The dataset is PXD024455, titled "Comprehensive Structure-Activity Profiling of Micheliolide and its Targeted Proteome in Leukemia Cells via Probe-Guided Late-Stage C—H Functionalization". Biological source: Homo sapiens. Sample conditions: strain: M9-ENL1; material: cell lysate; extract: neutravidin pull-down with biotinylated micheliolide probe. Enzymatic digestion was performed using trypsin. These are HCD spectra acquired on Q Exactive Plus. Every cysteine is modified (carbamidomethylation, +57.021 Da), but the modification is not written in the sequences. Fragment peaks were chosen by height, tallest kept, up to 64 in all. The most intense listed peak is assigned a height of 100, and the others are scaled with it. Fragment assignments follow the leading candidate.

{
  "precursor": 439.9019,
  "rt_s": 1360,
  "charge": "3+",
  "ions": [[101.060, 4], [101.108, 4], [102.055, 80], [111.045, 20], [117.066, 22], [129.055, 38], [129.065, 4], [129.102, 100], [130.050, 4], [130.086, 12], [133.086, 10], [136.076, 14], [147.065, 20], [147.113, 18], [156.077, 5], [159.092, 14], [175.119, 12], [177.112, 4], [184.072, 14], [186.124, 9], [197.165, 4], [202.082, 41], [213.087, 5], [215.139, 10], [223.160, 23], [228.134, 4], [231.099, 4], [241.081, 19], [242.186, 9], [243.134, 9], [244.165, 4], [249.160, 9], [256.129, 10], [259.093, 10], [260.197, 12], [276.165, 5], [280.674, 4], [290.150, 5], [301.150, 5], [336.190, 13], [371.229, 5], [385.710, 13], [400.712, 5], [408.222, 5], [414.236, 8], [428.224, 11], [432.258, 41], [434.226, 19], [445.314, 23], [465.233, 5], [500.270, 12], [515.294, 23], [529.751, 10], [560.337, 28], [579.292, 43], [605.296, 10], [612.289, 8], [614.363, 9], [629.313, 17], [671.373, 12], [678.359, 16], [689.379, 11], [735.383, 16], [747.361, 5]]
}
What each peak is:
147.113 → y_1
260.197 → y_2
445.314 → y_4
223.160 → y_4²⁺
560.337 → y_5
280.674 → y_5²⁺
689.379 → y_6
242.186 → b_2
371.229 → b_3
500.270 → b_4
629.313 → b_5
529.751 → b_9²⁺
129.102 → y_1-H2O
130.086 → y_1-NH3
671.373 → y_6-H2O
336.190 → y_6-H2O²⁺
400.712 → y_7-H2O²⁺
465.233 → y_8-H2O²⁺
177.112 → b_3-H2O²⁺
612.289 → b_5-NH3
101.108 → a_1
434.226 → prec-NH3³⁺
301.150 → int DGK
414.236 → int DGKL
102.055 → immonium E
Potential peptides:
1. KLEEEEDGKLK [0.99]
Modified residues: none
Chemical formula: C56H96N14O22
Calculated monoisotopic mass: 1316.6824 Da
Mass error: +1.1 ppm
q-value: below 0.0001
From protein: DNA topoisomerase 1 (TOP1, P11387)
Order not shown by the fragments: K1-L2, G8-K9